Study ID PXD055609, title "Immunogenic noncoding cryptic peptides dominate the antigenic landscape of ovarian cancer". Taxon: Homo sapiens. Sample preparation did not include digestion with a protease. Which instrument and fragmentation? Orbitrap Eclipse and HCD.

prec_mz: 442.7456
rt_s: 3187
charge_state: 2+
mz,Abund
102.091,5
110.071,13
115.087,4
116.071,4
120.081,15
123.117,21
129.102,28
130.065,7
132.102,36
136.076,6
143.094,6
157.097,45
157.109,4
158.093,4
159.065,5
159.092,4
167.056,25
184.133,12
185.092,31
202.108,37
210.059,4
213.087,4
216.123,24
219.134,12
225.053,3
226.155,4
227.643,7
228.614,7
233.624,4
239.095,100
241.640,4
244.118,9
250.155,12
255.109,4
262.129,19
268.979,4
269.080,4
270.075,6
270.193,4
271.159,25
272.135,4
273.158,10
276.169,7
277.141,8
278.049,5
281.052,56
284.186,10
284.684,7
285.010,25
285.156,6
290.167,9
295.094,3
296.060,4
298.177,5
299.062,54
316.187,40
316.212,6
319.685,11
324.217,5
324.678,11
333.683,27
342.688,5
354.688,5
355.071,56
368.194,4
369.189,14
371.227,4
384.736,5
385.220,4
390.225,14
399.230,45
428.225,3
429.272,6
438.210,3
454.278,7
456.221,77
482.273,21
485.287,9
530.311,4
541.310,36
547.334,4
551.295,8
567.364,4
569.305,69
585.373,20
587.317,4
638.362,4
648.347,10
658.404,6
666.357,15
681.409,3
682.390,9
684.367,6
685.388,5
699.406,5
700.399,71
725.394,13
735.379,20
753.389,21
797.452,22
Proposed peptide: SPDRIPSL, probability 0.99
Calculated monoisotopic mass: 883.4763 Da
Precursor error: +0.4 ppm
Backbone bonds with an ion: 7 of 7
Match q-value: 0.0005
Protein match: Polycomb group protein ASXL1 (ASXL1, Q8IXJ9)
Species: Homo sapiens
Measured neutral mass: 883.477 Da
What each peak is: 132.102 (y1), 219.134 (y2), 316.187 (y3), 429.272 (y4), 585.373 (y5), 700.399 (y6), 797.452 (y7), 399.230 (y7++), 185.092 (b2), 456.221 (b4), 228.614 (b4++), 569.305 (b5), 285.156 (b5++), 666.357 (b6), 333.683 (b6++), 753.389 (b7), 298.177 (y3-H2O), 567.364 (y5-H2O), 284.186 (y5-H2O++), 682.390 (y6-H2O), 390.225 (y7-H2O++), 438.210 (b4-H2O), 551.295 (b5-H2O), 648.347 (b6-H2O), 324.678 (b6-H2O++), 735.379 (b7-H2O), 368.194 (b7-H2O++), 157.097 (a2), 428.225 (a4), 541.310 (a5), 638.362 (a6), 725.394 (a7), 213.087 (int. PD), 270.193 (int. RI), 272.135 (int. DR), 369.189 (int. PDR), 385.220 (int. DRI), 454.278 (int. RIPS), 482.273 (int. PDRI)